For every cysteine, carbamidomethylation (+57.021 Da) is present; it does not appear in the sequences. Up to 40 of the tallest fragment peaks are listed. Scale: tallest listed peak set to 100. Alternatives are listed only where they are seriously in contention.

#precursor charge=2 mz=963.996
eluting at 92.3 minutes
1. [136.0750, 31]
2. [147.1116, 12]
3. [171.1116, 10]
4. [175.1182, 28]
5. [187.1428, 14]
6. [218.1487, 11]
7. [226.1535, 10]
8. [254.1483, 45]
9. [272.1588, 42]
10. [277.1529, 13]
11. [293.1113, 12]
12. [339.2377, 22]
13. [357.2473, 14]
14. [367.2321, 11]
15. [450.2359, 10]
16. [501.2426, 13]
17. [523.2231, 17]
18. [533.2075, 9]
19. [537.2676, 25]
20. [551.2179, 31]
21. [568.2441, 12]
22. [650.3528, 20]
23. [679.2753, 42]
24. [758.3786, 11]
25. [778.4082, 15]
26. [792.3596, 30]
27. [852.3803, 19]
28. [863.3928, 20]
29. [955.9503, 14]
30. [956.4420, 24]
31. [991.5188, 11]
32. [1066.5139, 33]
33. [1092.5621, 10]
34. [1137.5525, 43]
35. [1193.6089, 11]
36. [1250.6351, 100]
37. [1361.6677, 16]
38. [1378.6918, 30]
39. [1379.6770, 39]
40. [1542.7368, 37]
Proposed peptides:
1. IGTIYEGTTNVQLSTMAK, firm, 99%
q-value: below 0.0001
Organism: Sparus aurata
Ion assignments:
1. [136.0750, 31] Y immonium
2. [147.1116, 12] y1
3. [171.1116, 10] b2
4. [175.1182, 28] none
5. [187.1428, 14] none
6. [218.1487, 11] y2
7. [226.1535, 10] none
8. [254.1483, 45] b3-H2O
9. [272.1588, 42] b3
10. [277.1529, 13] IY internal
11. [293.1113, 12] YE internal
12. [339.2377, 22] none
13. [357.2473, 14] none
14. [367.2321, 11] b4-H2O
15. [450.2359, 10] y4
16. [501.2426, 13] none
17. [523.2231, 17] none
18. [533.2075, 9] none
19. [537.2676, 25] y5
20. [551.2179, 31] none
21. [568.2441, 12] none
22. [650.3528, 20] y6
23. [679.2753, 42] none
24. [758.3786, 11] none
25. [778.4082, 15] y7
26. [792.3596, 30] none
27. [852.3803, 19] none
28. [863.3928, 20] none
29. [955.9503, 14] none
30. [956.4420, 24] none
31. [991.5188, 11] y9
32. [1066.5139, 33] none
33. [1092.5621, 10] y10
34. [1137.5525, 43] none
35. [1193.6089, 11] y11
36. [1250.6351, 100] y12
37. [1361.6677, 16] y13-H2O
38. [1378.6918, 30] none
39. [1379.6770, 39] y13
40. [1542.7368, 37] y14

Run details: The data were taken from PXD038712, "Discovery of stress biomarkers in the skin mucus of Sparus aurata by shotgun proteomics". The sample under study is from Sparus aurata. Recorded for this sample: material: skin mucus; treatment: hypoxia. The protease used was trypsin. Run on Q Exactive.